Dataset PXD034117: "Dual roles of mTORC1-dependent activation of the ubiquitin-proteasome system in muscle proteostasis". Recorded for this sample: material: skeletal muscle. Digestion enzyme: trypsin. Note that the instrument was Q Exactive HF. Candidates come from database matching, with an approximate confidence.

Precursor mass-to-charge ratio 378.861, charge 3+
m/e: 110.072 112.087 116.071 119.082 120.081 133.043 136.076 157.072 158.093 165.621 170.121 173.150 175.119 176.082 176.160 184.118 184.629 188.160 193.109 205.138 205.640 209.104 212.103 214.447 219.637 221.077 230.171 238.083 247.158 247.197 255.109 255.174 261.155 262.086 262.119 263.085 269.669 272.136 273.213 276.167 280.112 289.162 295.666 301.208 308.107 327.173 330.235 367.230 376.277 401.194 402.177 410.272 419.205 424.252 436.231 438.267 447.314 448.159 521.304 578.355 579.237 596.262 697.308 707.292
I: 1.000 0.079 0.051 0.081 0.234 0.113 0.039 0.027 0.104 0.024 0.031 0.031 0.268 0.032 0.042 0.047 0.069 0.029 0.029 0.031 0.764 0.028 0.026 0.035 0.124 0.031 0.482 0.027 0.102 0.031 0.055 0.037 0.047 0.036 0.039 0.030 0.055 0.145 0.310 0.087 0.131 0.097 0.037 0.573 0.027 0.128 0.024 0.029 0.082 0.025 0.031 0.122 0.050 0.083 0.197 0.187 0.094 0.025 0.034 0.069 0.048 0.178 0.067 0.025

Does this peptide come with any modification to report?
Yes, specifically a TMT 6/10/11-plex tag on the N-terminus and carbamidomethylation on C4.

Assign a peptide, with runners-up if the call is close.
- [+229.1629]-AHTC[+57.0215]FNR	0.99

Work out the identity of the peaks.
175.12 y1, 289.16 y2, 436.23 y3, 596.26 y4, 697.31 y5, 301.21 b1, 438.27 b2, 219.64 b2^2, 158.09 y1-17, 272.14 y2-17, 419.21 y3-17, 579.24 y4-17, 521.30 b3-18, 261.16 b3-18^2, 273.21 a1, 410.27 a2, 262.09 TC[+57.0215] internal, 262.12 FN internal, 280.11 C[+57.0215]F-28 internal, 308.11 C[+57.0215]F internal, 110.07 imm. H, 112.09 imm. R-17, 120.08 imm. F, 133.04 imm. C(cam), 230.17 cleaved tag

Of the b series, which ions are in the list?
b1 and b2.

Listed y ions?
y1, y2, y3, y4 and y5.

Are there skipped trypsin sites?
Count: 0.

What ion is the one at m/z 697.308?
The peak at m/z 697.308 is y5: the last 5 residues (TCFNR), charge 1+.